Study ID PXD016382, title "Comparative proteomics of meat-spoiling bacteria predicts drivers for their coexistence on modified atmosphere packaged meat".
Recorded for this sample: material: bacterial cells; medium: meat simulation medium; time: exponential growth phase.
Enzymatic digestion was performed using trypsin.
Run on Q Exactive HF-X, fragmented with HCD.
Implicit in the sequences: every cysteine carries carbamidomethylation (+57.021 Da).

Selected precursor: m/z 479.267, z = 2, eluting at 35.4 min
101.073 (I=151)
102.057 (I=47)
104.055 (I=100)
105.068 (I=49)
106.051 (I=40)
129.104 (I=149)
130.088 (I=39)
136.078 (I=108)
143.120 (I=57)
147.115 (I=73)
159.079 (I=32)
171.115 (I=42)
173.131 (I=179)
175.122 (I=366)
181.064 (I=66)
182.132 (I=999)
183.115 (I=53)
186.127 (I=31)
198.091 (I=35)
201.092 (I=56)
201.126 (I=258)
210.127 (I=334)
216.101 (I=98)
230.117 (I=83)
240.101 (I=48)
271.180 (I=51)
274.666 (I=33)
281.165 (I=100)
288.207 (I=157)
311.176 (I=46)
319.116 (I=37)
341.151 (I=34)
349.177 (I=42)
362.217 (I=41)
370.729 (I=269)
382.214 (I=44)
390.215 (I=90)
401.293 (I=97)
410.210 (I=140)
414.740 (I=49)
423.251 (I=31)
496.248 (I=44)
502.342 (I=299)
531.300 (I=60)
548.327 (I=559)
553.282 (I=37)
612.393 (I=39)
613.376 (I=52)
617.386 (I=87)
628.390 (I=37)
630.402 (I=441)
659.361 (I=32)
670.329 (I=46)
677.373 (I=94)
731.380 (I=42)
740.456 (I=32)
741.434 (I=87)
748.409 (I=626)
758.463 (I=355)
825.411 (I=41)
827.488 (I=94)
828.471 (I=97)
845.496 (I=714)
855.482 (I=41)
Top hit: no reliable match